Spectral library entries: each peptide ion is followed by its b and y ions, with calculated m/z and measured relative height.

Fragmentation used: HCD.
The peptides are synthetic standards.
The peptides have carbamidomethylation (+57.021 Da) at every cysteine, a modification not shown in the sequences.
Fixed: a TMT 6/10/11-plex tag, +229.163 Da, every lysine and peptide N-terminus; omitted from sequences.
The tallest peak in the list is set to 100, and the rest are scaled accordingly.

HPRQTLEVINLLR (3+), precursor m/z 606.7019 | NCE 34
175.119 82 y1
288.203 6 y2
310.695 28 b3^2
367.229 46 b1
374.724 7 b4^2
401.287 4 y3
425.248 6 b5^2
464.282 6 b2
481.790 6 b6^2
515.330 15 y4
546.312 44 b7^2
595.846 54 b8^2
628.414 20 y5
652.388 32 b9^2
709.409 100 b10^2
726.438 49 y12^2
727.482 31 y6
765.951 32 b11^2
822.493 18 b12^2
856.525 20 y7
969.609 8 y8
1070.657 4 y9
1198.715 7 y10

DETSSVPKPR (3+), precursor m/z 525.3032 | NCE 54
175.119 53 y1
272.172 55 y2
345.197 100 b1
363.745 10 y4^2
413.279 3 y5^2
474.240 87 b2
575.287 45 b3
629.430 2 y3
662.319 40 b4
726.482 20 y4
749.352 26 b5
848.420 3 b6
912.583 3 y6
999.615 3 y7

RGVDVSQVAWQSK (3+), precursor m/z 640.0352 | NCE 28
296.187 4 y3^2
329.198 28 b4^2
376.276 14 y1
378.732 3 b5^2
389.226 10 y4^2
422.248 4 b6^2
424.745 1 y5^2
463.308 58 y2
474.279 1 y6^2
486.277 50 b7^2
535.811 64 b8^2
571.330 100 b9^2
591.366 50 y3
631.359 1 y9^2
657.388 4 b4
664.370 28 b10^2
728.399 23 b11^2
756.457 1 b5
771.915 4 b12^2
777.446 31 y4
843.489 2 b6
848.483 19 y5
947.551 3 y6
971.547 6 b7
1070.616 5 b8
1141.653 11 b9
1261.710 2 y9
1327.732 2 b10

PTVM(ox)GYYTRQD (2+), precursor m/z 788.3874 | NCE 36
134.045 8 y1
262.103 38 y2
418.204 72 y3
428.271 100 b2
519.252 13 y4
527.339 84 b3
657.839 52 b9^2
674.374 16 b4
682.315 20 y5
721.869 41 b10^2
731.396 51 b5
894.459 36 b6
902.400 71 y7
1057.523 16 b7
1158.570 10 b8